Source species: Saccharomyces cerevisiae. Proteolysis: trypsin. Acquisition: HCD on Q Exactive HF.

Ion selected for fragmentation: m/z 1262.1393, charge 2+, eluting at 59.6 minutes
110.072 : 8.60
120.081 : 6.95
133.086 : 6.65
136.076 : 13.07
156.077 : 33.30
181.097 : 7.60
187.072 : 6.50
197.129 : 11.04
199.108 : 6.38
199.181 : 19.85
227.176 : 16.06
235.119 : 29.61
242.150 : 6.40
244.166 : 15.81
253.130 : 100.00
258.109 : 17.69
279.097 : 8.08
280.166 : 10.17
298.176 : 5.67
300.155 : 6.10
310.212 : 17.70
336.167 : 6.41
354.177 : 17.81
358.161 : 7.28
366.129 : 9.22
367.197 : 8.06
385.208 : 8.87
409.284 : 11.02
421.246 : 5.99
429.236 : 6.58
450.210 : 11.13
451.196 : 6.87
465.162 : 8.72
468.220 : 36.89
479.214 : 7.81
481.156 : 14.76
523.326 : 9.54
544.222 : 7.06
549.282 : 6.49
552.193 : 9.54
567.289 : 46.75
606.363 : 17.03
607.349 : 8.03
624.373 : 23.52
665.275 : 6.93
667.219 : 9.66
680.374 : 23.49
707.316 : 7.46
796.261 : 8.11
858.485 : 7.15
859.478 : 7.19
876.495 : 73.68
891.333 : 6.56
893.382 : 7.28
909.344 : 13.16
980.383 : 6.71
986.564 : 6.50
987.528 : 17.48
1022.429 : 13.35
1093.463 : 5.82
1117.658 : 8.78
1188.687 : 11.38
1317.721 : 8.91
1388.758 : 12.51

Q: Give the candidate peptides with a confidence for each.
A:
1) LISDYDADELAEALQPVIVNTPH (secure)

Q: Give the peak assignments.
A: y1 +H (156.077) | y2 +P (253.130) | y3 +T (354.177) | y4 +N (468.220) | y5 +V (567.289) | y6 +I (680.374) | y8 +PV (876.495) | y11 +ALQ (1188.687) | y12 +E (1317.721) | y13 +A (1388.758) | b2 +LI (227.176) | b4 +SD (429.236) | b8 (893.382) | b9 +E (1022.429) | y2-H2O (235.119) | y3-H2O (336.167) | y4-H2O (450.210) | y4-NH3 (451.196) | y5-H2O (549.282) | y8-H2O (858.485) | y8-NH3 (859.478) | y9-NH3 (987.528) | a2 (199.181) | internal-TP-H2O (181.097) | internal-DA (187.072) | internal-PV (197.129) | internal-TP (199.108) | internal-LQ (242.150) | internal-DY (279.097) | internal-PVI (310.212) | internal-DEL (358.161) | internal-SDY (366.129) | internal-LAEA (385.208) | internal-PVIV (409.284) | internal-DYDA (465.162) | internal-ISDY (479.214) | internal-SDYD (481.156) | internal-PVIVN (523.326) | internal-PVIVNT (624.373) | immonium H (110.072) | immonium Y (136.076)

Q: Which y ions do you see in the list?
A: y1, y2, y3, y4, y5, y6, y8, y11, y12 and y13.

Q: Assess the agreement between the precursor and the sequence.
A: Computed m/z 1262.1343, giving +4.0 ppm error.

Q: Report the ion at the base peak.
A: That's y2 at m/z 253.130, in other words the last 2 residues (PH), charge 1+.

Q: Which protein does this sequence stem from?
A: Ribosome-associated complex subunit SSZ1 (SSZ1, P38788), residues 385 to 407.